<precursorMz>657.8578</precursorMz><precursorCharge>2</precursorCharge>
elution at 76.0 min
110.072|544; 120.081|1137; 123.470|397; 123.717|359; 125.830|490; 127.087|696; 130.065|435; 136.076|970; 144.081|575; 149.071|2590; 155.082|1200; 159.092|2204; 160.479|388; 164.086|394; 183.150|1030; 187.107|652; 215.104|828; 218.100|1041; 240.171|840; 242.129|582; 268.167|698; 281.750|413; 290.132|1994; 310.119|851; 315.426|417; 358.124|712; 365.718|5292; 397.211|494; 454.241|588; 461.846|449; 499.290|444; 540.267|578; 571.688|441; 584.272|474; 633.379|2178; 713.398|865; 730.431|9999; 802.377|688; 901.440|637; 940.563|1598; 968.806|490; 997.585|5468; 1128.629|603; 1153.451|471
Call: WMGPIPPAVNAR[Label:13C(6)] 0.85
Monoisotopic mass: 1313.7010 Da
Matched intensity: 61%
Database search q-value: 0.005
Source protein: Glutathione S-transferase kappa 1 (GSTK1, Q9Y2Q3)
Protein positions: 214-225
Species: Homo sapiens
Residues the ladder does not order: P4-I5, P7-R12
Peaks accounted for: 730.43 is y7, 997.59 is y10, 365.72 is y7^2, 159.09 is immonium W, 633.38 is y6, 290.13 is a2, 940.56 is y9, 155.08 is internal-GP, 713.40 is y7-NH3, 268.17 is internal-GPI, 127.09 is internal-GP-CO, 1128.63 is y11, 499.29 is y10^2

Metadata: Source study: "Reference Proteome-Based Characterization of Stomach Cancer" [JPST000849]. The sample was sourced from Homo sapiens. Experimental condition: strain: SNU-1; material: cells; health: stomach cancer; fraction: fraction 7. Digested with trypsin. MS/MS on Q Exactive, fragmentation by HCD.